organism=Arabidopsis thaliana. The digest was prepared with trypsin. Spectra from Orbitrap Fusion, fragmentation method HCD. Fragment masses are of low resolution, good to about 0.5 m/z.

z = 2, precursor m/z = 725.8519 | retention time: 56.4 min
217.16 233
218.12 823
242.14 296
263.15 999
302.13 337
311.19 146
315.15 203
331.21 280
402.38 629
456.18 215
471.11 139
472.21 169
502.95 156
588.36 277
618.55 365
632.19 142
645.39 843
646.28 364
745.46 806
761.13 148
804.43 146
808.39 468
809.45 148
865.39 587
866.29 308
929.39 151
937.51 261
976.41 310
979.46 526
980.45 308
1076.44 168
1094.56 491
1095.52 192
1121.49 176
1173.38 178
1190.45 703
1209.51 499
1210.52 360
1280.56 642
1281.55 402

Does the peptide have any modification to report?
No, there is none to report.

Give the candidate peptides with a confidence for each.
GIADDNGYGWAIAK, probability 0.99

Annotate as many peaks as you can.
218.12 y2 +AK | 331.21 y3 +I | 402.38 y4 +A | 588.36 y5 +W | 645.39 y6 +G | 808.39 y7 +Y | 865.39 y8 +G | 979.46 y9 +N | 1094.56 y10 +D | 1209.51 y11 +D | 1280.56 y12 +A | 242.14 b3 +GIA | 472.21 b5 +DD | 1076.44 y10-H2O | 646.28 y6 isotope | 809.45 y7 isotope | 866.29 y8 isotope | 980.45 y9 isotope | 1095.52 y10 isotope | 1210.52 y11 isotope | 1281.55 y12 isotope

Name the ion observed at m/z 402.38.
m/z 402.38 is due to y4, that is, the last 4 residues (AIAK), charge 1+.

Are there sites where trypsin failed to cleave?
Missed sites: 0.